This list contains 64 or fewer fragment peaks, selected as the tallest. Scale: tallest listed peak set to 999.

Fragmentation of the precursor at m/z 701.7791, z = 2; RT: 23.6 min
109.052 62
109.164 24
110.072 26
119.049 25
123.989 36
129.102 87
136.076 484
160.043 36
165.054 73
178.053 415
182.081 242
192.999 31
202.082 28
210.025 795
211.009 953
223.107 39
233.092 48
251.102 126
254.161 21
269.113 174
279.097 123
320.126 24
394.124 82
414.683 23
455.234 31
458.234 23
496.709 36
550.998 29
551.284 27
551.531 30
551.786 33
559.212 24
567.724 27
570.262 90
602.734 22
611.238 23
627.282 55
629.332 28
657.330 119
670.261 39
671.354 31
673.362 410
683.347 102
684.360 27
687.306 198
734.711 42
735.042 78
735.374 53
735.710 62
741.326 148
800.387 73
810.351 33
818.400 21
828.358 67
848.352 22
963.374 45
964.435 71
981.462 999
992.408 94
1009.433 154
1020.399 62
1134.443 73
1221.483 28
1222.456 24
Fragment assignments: {"y1 +Y": 182.081, "y2 +S": 269.113, "y9": 1009.433, "b2 +YD": 279.097, "b3 +D": 394.124, "b7": 848.352, "b8 +D": 963.374, "b9 +G": 1020.399, "b10 +N": 1134.443, "b10^2": 567.724, "b11 +S": 1221.483, "b11^2": 611.238, "y9-NH3": 992.408, "y9-NH3^2": 496.709, "y11-NH3": 1222.456, "b10-NH3^2": 559.212, "b11-NH3^2": 602.734, "a2": 251.102, "int PRSN": 455.234, "int PRSND": 570.262, "int PRSNDG": 627.282, "immonium Y": 136.076}
Plausible peptides:
* YDDPRSNDGNSY - confident
PTMs: none
Molecular formula: C57H79N17O25
Monoisotopic mass: 1401.5433 Da
Precursor error: +0.2 ppm
Backbone bonds with an ion: 7 of 11
Protein's organism: Homo sapiens
Observed mass: 1401.544 Da

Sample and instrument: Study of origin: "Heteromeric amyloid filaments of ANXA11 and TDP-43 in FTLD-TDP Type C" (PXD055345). The sample was taken from Homo sapiens. The sample was digested using chymotrypsin. Which instrument and fragmentation? Q Exactive Plus and HCD.